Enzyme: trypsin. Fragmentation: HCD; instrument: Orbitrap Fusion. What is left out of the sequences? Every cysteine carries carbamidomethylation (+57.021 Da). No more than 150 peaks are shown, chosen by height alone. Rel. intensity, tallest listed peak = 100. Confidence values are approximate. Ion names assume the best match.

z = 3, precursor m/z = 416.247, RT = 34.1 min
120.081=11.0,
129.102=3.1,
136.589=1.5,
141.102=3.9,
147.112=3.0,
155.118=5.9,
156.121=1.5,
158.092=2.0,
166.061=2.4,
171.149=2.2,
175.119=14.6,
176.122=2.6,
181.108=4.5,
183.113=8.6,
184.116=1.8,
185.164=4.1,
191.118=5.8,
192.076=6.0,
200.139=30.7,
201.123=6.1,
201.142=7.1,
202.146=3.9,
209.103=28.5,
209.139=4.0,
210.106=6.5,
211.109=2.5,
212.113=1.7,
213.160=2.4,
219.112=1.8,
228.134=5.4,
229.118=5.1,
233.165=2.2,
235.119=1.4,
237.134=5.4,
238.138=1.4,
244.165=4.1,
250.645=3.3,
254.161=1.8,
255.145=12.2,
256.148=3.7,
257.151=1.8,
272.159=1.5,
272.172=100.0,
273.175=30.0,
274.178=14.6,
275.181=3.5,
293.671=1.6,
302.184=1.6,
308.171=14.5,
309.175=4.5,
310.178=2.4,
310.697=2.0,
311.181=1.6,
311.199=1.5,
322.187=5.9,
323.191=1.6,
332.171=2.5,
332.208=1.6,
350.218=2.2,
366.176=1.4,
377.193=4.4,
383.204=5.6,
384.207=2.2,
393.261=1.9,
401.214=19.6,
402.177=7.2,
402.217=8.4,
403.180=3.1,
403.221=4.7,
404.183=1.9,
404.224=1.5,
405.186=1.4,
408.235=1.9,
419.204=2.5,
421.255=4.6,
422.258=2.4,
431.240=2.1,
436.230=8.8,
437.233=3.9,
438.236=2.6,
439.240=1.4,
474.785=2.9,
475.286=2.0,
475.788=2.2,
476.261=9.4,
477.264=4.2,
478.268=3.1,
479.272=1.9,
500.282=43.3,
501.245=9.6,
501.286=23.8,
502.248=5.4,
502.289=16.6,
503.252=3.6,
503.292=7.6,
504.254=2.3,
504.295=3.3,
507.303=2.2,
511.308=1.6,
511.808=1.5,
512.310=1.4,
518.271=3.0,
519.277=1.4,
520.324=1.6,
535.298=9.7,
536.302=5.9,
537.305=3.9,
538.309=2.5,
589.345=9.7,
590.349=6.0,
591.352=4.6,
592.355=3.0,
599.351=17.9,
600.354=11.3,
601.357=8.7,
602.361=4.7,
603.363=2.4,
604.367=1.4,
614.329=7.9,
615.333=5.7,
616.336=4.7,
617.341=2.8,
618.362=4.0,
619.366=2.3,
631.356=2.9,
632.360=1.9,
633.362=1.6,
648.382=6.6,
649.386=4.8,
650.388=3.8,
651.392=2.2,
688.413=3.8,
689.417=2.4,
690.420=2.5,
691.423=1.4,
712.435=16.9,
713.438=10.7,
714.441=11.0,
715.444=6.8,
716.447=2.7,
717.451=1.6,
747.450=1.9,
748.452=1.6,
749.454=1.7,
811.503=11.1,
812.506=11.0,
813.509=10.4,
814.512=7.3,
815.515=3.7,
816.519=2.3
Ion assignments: y1 at 175.119; y2 at 272.172; y2++ at 136.589; y3 at 401.214; y4 at 500.282; y4++ at 250.645; y5 at 599.351; y6 at 712.435; y7 at 811.503; y8++ at 474.785; b2 at 228.134; b4 at 436.230; b5 at 535.298; b6 at 648.382; b7 at 747.450; y1-NH3 at 158.092; y2-H2O at 254.161; y2-NH3 at 255.145; y3-H2O at 383.204; b4-NH3 at 419.204; b5-NH3 at 518.271; b6-NH3 at 631.356; a2 at 200.139; a4 at 408.235; a5 at 507.303; int AH-CO at 181.108; int VL-CO at 185.164; int VE-CO at 201.123; int AH at 209.103; int HV-CO at 209.139; int VE-H2O at 211.109; int VL at 213.160; int VE at 229.118; int HV at 237.134; int AHV at 308.171; int LAH at 322.187; int HVL at 350.218; int LAHV at 421.255; y1 13C at 176.122; a2 13C at 201.142; int AH 13C at 210.106; int HV 13C at 238.138; y2-NH3 13C at 256.148; y2 13C at 273.175; int AHV 13C at 309.175; int LAH 13C at 323.191; y3-H2O 13C at 384.207; y3 13C at 402.217; y3 13C2 at 403.221; y3 13C3 at 404.224; int LAHV 13C at 422.258; b4 13C at 437.233; y8++ 13C at 475.286; y8++ 13C2 at 475.788; y4 13C at 501.286; y4 13C2 at 502.289; y4 13C3 at 503.292; b5-NH3 13C at 519.277; b5 13C at 536.302; b5 13C2 at 537.305; b5 13C3 at 538.309; y5 13C at 600.354; y5 13C2 at 601.357; y5 13C3 at 602.361; b6-NH3 13C at 632.360; b6-NH3 13C2 at 633.362; b6 13C at 649.386; b6 13C2 at 650.388; b6 13C3 at 651.392; y6 13C at 713.438; b7 13C at 748.452; y7 13C at 812.506; y7 13C2 at 813.509; y7 13C3 at 814.512
Likeliest peptide: NLAHVLVVEPR - 0.99
Elemental formula: C56H95N17O15; Calculated mass: 1245.7194 Da; Share of listed intensity explained: 70%; Bonds covered: 9 of 10; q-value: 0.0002; Precursor neutral mass: 1245.719 Da; Order not fixed by the main ion series: N1-L2